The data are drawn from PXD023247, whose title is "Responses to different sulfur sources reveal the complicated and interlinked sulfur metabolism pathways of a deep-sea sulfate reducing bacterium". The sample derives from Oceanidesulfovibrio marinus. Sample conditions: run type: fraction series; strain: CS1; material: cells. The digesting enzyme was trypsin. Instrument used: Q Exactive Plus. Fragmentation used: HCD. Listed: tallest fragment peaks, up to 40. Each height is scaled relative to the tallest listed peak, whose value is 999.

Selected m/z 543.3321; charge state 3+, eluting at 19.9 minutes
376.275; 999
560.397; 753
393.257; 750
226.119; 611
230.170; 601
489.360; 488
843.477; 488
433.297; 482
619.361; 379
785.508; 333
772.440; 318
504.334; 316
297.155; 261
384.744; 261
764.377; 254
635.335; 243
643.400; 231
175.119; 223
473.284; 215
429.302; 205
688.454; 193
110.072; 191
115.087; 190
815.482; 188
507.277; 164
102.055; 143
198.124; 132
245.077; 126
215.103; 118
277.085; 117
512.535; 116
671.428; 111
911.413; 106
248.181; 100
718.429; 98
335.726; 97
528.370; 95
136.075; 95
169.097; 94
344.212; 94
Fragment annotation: 376.275 (y1); 489.360 (y2); 560.397 (y3); 688.454 (y4); 785.508 (y5); 393.257 (y5²⁺); 429.302 (b2); 528.370 (b3); 643.400 (b4); 772.440 (b5); 843.477 (b6); 671.428 (y4-NH3); 384.744 (y5-NH3²⁺); 815.482 (a6); 169.097 (internal-AP); 198.124 (internal-PQ-CO); 215.103 (internal-VD); 226.119 (internal-PQ); 245.077 (internal-DE); 297.155 (internal-APQ); 102.055 (immonium E); 230.170 (tag ion)
Plausible peptides:
1) AK(tmt)VDEAPQAIK(tmt): 0.99
Chemical formula: C67[13C]8H128N16[15N]2O21 | Precursor mass error: +2.1 ppm | Explained intensity: 68% | Backbone bonds with an ion: 9 of 10 | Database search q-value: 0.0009 | Protein: Large ribosomal subunit protein bL12 (rplL, A0A6P1ZGX8) | Location: 95-105 | Protein's organism: Oceanidesulfovibrio marinus | Order taken from the database: A1-K2